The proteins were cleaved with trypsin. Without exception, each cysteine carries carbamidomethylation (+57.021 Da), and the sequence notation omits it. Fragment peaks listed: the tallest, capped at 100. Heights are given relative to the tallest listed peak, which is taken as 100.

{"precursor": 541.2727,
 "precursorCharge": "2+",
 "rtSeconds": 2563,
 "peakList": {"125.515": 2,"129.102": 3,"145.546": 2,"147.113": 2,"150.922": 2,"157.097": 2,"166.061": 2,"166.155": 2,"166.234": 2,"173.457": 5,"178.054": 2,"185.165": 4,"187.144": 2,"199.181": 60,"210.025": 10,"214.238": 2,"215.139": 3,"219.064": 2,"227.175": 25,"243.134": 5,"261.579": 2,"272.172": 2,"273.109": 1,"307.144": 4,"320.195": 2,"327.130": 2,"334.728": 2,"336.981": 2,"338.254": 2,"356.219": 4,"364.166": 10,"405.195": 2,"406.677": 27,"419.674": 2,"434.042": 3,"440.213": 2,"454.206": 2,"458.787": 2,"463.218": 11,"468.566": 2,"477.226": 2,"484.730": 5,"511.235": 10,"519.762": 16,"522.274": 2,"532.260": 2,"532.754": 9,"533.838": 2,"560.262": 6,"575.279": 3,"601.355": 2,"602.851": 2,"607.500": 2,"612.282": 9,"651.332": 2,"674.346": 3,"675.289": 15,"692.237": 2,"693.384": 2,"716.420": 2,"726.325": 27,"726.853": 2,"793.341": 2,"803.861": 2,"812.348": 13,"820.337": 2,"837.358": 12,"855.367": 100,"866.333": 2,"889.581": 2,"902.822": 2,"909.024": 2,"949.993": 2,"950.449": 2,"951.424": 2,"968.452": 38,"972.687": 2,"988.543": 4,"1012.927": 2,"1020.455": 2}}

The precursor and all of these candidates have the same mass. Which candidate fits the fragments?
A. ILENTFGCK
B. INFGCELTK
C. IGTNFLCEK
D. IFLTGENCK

Choose A, ILENTFGCK. Looking at matched b and y ions, we get 11 for A, 3 for B, 3 for C and 4 for D.

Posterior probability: 99%
Assigned peaks:
147.113	y1
307.144	y2
364.166	y3
511.235	y4
612.282	y5
726.325	y6
855.367	y7
968.452	y8
484.730	y8^2+
227.175	b2
356.219	b3
129.102	y1-H2O
837.358	y7-H2O
419.674	y7-NH3^2+
950.449	y8-H2O
951.424	y8-NH3
199.181	a2
532.754	precursor-NH3^2+
215.139	int(LE-CO)
243.134	int(LE)